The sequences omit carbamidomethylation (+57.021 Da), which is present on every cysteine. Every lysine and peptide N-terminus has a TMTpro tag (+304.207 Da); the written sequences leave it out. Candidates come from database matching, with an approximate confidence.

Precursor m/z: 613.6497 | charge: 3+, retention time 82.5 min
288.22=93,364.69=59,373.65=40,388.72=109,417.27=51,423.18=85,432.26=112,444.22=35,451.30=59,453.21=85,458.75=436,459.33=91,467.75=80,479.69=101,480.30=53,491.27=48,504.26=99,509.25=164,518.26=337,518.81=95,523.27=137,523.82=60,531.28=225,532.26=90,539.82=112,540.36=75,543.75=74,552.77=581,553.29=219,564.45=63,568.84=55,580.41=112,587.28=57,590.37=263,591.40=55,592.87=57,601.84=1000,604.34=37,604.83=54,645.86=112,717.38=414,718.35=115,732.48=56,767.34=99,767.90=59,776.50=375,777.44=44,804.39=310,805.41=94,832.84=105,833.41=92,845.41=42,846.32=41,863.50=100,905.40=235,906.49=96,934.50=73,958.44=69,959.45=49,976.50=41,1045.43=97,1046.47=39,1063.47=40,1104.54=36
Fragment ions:
- y2, 288.22
- y3, 417.27
- y4, 531.28
- y5, 717.38
- y6, 804.39
- y7, 905.40
- y7++, 453.21
- y8, 976.50
- y9, 1063.47
- y12++, 732.48
- b2, 491.27
- b3, 590.37
- b4++, 388.72
- b5, 863.50
- b5++, 432.26
- b6, 934.50
- b6++, 467.75
- b7++, 518.26
- b12++, 832.84
- y7-H2O++, 444.22
- y8-H2O, 958.44
- y9-H2O++, 523.27
- b5-H2O, 845.41
- b6-H2O++, 458.75
- b7-H2O++, 509.25
- b8-H2O, 1104.54
- b8-H2O++, 552.77
- b9-H2O++, 645.86
- b11-H2O++, 767.34
- b11++ or b4, 776.50
- b3 isotope, 591.40
- y5 isotope, 718.35
- y6 isotope, 805.41
- y7 isotope, 906.49
Possible sequences:
1. ADVWSATSWNELR, high, 99%
Mods: only the fixed ones
Explained intensity: 62%
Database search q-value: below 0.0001
Observed mass: 1837.927 Da

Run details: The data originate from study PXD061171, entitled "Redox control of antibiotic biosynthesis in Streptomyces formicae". Taxonomy: Streptomyces formicae. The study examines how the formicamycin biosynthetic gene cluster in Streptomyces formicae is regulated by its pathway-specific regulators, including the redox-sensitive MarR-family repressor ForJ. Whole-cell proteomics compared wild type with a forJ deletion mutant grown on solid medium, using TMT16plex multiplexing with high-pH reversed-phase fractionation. Conditions of this sample: material: whole-cell biomass; medium: SFM agar; time: 5 days growth. Digest: trypsin. Peptides were fragmented with CID and the spectra were recorded on Orbitrap Eclipse. Fragment m/z values are accurate only to about 0.5.